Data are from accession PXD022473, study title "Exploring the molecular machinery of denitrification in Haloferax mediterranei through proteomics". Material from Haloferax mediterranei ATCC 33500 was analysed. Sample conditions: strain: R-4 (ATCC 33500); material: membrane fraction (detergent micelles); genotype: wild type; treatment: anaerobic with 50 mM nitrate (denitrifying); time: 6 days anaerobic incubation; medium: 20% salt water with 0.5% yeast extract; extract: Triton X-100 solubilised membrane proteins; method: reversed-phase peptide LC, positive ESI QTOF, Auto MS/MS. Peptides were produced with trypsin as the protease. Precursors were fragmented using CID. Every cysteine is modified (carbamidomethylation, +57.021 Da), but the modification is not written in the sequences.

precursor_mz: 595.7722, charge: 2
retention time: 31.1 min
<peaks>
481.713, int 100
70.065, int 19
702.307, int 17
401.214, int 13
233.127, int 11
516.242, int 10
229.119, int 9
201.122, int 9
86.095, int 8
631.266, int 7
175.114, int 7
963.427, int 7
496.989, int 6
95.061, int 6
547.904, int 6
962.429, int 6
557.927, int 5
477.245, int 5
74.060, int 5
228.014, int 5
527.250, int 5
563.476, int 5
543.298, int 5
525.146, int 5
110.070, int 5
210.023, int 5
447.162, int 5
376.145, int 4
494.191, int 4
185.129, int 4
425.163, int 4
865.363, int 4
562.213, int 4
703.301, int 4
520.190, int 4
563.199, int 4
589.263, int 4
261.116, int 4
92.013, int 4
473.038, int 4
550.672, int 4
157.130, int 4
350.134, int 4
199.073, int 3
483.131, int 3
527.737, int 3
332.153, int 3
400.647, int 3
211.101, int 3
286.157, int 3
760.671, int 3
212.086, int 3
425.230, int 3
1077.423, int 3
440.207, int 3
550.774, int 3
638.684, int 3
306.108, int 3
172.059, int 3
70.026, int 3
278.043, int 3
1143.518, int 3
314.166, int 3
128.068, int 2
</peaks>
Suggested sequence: LDPYADDPER
Match confidence: 99%
Mods: none
Formula: C51H75N13O20
Calculated monoisotopic mass: 1189.5251 Da
Bond coverage: 6 of 9
Organism: Haloferax mediterranei
Residues the ladder does not order: L1-D2, P8-R10
Fragment annotation: 401.21 y3, 516.24 y4, 631.27 y5, 702.31 y6, 865.36 y7, 962.43 y8, 481.71 y8²⁺, 229.12 b2, 201.12 a2, 350.13 internal YAD, 562.21 internal PYADD, 70.07 immonium P, 86.10 immonium L/I, 963.43 y8 M+1